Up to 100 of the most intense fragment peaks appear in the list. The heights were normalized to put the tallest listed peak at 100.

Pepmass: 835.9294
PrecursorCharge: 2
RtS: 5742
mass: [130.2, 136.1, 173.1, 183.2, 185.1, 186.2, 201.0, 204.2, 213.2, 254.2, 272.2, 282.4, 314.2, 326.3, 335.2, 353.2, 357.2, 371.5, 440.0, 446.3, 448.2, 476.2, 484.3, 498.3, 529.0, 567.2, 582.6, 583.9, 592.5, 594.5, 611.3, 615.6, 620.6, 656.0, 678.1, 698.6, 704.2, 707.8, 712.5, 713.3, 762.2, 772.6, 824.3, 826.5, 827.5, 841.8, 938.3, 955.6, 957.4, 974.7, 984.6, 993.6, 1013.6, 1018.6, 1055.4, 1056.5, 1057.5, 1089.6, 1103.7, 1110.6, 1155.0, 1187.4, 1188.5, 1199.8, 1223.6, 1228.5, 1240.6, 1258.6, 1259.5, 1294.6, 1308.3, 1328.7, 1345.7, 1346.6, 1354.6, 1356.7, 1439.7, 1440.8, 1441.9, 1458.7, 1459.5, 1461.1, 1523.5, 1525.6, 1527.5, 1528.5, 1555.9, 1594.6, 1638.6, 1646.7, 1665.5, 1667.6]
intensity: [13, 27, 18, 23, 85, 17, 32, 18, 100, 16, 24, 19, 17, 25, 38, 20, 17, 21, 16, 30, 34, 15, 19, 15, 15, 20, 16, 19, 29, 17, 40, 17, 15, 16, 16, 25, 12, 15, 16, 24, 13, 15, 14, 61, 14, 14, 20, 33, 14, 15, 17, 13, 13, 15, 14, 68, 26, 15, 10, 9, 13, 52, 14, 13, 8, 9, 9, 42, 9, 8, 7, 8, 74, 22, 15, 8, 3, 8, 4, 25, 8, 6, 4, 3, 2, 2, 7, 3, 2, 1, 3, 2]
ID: VLLSAMTENTYLMK[+57.0215]
Conf.: 0.55
Runners-up: VLLSAMTENTYLM[+57.0215]K - 0.15
Too few site-determining ions to place the modification firmly.
Precursor neutral mass: 1669.844 Da
Peak assignments (first sequence): 204.2 is y1, 335.2 is y2, 448.2 is y3, 611.3 is y4, 712.5 is y5, 826.5 is y6, 955.6 is y7, 1056.5 is y8, 529.0 is y8 2+, 1187.4 is y9, 594.5 is y9 2+, 1258.6 is y10, 1345.7 is y11, 1458.7 is y12, 213.2 is b2, 326.3 is b3, 484.3 is b5, 1223.6 is b11, 185.1 is a2, 1439.7 is a13, 136.1 is imm Y, 827.5 is y6 13C, 1057.5 is y8 13C, 1188.5 is y9 13C, 1259.5 is y10 13C, 1346.6 is y11 13C, 1459.5 is y12 13C

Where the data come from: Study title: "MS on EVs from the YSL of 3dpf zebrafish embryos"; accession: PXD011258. The origin of the sample is Danio rerio. The sample: material: extracellular vesicles. The proteins had been digested by trypsin. How were the spectra acquired? On LTQ Orbitrap, using HCD. Low-resolution MS/MS; allow 0.5 m/z on fragment masses.